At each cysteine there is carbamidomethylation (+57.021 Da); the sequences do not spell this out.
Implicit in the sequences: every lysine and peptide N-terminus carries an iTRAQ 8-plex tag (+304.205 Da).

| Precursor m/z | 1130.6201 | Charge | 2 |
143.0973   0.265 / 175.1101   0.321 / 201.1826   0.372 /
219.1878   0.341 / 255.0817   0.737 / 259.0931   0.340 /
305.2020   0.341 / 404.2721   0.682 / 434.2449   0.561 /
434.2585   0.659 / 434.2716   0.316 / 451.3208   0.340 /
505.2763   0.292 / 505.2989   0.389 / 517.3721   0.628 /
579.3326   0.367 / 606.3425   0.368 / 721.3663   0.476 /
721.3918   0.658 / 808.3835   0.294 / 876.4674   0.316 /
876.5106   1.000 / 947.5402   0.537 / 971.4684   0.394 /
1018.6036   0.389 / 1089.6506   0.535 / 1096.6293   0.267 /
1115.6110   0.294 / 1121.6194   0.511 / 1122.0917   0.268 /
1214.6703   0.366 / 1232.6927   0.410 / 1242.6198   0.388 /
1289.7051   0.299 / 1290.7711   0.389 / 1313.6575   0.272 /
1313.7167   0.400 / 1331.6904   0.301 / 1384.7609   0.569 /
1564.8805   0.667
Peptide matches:
1) EATDSYSIAAAPSLGSFLR - firm
PTMs: only the fixed ones; Chemical formula: C93[13C]7H158N25[15N]O33; Error: +25.1 ppm; Order not fixed by the main ion series: S7-A9, P12-L14, G15-R19
Peak identities:
mz,ion
579.3326,y5
876.5106,y8
947.5402,y9
1289.7051,y13
434.2585,b1
505.2989,b2
606.3425,b3
721.3663,b4
808.3835,b5
971.4684,b6
1242.6198,b9
1313.6575,b10
505.2763,y4-NH3
1122.0917,precursor-NH3²⁺

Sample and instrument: Source species: Arachis hypogaea. Experimental condition: run type: fraction series; material: shell; extract: high-pH reversed-phase peptide fraction; itraq channels: mixed treatment conditions. Protease: trypsin. Note that the instrument was TripleTOF 5600.